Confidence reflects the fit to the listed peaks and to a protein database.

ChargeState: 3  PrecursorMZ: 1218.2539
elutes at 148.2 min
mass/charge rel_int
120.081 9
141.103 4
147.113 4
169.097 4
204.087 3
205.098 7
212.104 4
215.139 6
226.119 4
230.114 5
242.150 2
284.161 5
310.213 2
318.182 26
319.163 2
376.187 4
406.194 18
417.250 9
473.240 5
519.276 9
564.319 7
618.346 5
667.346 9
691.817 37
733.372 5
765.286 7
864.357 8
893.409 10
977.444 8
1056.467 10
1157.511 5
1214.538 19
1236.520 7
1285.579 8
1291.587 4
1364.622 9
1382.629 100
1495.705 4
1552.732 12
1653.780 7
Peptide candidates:
* GFIVFNNDDWTFSLTLQTGLPAGTYC(cam)DVISGDK isolated at M+1 [0.90]
Elemental formula: C165H243N39O53S
Bond coverage: 19 of 32
Neutral mass: 3651.740 Da (M+1 peak)
Residues whose order the peaks leave open: G1-F2, N6-Q17, G31-D32
Marked peaks: F immonium (120.081); int PA-CO (141.103); y1 (147.113); int PA (169.097); b2 (205.098); int QT-H2O (212.104); int LT (215.139); int PAG (226.119); int QT (230.114); int LQ (242.150); b3 (318.182); y3 (319.163); y4 (406.194); b4 (417.250); y5 (519.276); b5 (564.319); y6 (618.346); y13++ (691.817); y7 (733.372); y8 (893.409); y9 (1056.467); y10 (1157.511); y11 (1214.538); y12 (1285.579); b11-H2O (1291.587); y13-H2O (1364.622); y13 (1382.629); y14 (1495.705); y15 (1552.732); y16 (1653.780)

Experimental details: The sample material stems from Homo sapiens. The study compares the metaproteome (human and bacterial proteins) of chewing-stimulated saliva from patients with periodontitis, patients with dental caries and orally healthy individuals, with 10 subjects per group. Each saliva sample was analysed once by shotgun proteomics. The protein sample was treated with trypsin for digestion. The experiment used HCD for fragmentation.